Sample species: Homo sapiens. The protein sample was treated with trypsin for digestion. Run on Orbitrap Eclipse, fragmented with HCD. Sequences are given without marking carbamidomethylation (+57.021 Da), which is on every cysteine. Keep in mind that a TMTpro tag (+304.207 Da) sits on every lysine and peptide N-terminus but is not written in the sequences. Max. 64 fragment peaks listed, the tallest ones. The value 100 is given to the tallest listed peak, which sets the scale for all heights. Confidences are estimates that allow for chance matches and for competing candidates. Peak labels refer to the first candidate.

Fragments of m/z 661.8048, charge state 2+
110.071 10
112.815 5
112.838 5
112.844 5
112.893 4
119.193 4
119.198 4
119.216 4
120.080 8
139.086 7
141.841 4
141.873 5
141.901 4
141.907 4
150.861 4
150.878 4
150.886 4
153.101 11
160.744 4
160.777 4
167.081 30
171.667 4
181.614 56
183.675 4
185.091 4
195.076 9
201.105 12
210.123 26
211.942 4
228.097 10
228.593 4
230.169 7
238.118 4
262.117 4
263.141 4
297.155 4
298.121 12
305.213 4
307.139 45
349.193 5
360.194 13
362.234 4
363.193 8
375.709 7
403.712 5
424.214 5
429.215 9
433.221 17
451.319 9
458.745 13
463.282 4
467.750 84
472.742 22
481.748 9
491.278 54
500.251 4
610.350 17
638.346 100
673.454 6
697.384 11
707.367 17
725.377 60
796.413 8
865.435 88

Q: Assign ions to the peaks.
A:
* 263.141 = y2 +ML
* 360.194 = y3 +P
* 362.234 = b1 +G
* 491.278 = b2 +E
* 638.346 = b3 +F
* 725.377 = b4 +S
* 796.413 = b5 +A
* 429.215 = y4-H3PO4
* 500.251 = y5-H3PO4
* 707.367 = b4-H2O
* 865.435 = b6-H3PO4
* 463.282 = a2
* 610.350 = a3
* 697.384 = a4
* 120.080 = immonium F
* 305.213 = whole tag

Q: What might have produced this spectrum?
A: GEFSAS(+79.97)PML
Confidence in the match: high, 99%

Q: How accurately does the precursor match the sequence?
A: Theoretical m/z 661.8048; mass error 0.0 ppm.

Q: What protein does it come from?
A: Serine/arginine repetitive matrix protein 2 (SRRM2, Q9UQ35), residues 1119 to 1127.